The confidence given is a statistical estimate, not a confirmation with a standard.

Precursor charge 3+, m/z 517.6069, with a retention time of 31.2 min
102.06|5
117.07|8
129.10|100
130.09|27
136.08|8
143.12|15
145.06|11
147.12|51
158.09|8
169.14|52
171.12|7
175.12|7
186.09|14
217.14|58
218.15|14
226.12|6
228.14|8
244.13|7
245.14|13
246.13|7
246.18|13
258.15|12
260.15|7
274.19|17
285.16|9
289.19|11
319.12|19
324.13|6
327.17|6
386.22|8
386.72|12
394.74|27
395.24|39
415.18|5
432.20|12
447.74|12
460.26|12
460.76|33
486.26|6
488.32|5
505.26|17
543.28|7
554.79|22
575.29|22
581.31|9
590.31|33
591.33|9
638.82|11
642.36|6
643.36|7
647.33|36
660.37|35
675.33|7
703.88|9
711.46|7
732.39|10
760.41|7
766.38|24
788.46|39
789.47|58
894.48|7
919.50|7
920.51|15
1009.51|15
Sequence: SGLNAVDKGQYEAAK - secure
Elemental formula: C66H107N19O24 | Bond coverage: 11 of 14 | Protein: Amino acid ABC transporter permease (artQ, A0A1D2KYQ7) | Protein positions: 113-127 | Species: Brochothrix thermosphacta | Neutral mass: 1549.799 Da
Peak labels:
m/z 102.06: imm E
m/z 117.07: a2
m/z 129.10: y1-H2O
m/z 130.09: y1-NH3
m/z 136.08: imm Y
m/z 145.06: b2
m/z 147.12: y1
m/z 218.15: y2
m/z 258.15: b3
m/z 285.16: internal GLN
m/z 289.19: y3
m/z 447.74: y8 2+
m/z 505.26: y9 2+
m/z 554.79: y10 2+
m/z 581.31: y11-H2O 2+
m/z 590.31: y11 2+
m/z 638.82: y12-NH3 2+
m/z 647.33: y12 2+
m/z 703.88: y13 2+
m/z 732.39: y14 2+
m/z 766.38: y7
m/z 894.48: y8
m/z 1009.51: y9
Probably mixed in: LMKGDEIVK [z=2] - b2 245.14, y2 246.18, y4 488.32, y6 660.37, y7 788.46, y8 919.50

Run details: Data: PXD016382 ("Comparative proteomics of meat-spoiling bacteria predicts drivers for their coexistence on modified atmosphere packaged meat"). The digesting enzyme was trypsin. The spectra come from Q Exactive HF-X, and fragmentation was by HCD.